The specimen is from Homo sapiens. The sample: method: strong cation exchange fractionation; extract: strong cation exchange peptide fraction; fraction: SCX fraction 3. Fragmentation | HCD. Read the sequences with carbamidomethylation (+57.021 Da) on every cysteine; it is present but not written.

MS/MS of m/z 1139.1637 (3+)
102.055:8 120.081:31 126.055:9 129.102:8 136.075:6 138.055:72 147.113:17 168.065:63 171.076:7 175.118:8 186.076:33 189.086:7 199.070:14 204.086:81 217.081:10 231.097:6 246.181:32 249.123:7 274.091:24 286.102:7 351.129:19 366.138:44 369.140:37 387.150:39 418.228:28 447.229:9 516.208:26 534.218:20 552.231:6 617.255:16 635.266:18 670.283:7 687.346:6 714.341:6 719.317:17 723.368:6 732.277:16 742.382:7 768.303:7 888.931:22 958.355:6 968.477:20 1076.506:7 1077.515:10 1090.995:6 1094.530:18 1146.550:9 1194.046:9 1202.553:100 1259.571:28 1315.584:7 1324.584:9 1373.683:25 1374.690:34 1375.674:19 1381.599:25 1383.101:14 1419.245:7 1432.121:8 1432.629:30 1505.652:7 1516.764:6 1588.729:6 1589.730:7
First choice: ESSTFTDENPSETEESEAAGGIGKLEGEDGDVK picked at isotope +1, probability 0.90
Modified residues: none
Molecular formula: C139H216N36O64
Monoisotopic mass: 3413.4754 Da
Intensity explained: 47%
Cleavages seen: 13 of 32
Measured neutral mass: 3414.469 Da (M+1 peak)
Order not fixed by the main ion series: E1-S2, S3-T4, P10-A19, G20-I22, G23-E26, G27-D29, G30-D31
Peak assignments:
* 102.055 = a1+
* 120.081 = F immonium
* 129.102 = y1-H2O+
* 147.113 = y1+
* 189.086 = a2+
* 199.070 = b2-H2O+
* 217.081 = b2+
* 231.097 = int ET
* 246.181 = y2+
* 249.123 = int TF
* 286.102 = b3-H2O+
* 387.150 = b4-H2O+
* 418.228 = y4+
* 534.218 = b5-H2O+
* 552.231 = b5+
* 635.266 = b6-H2O+
* 687.346 = y14++
* 714.341 = y15-NH3++
* 719.317 = y7+
* 768.303 = b7+
* 1146.550 = y11+
* 1194.046 = y24-NH3++
* 1202.553 = y24++
* 1259.571 = y25++
* 1315.584 = y26-NH3++
* 1373.683 = y14+
* 1374.690 = y14+ iso1
* 1381.599 = y27++
* 1432.121 = y28++
* 1432.629 = b28-H2O++
* 1505.652 = y29++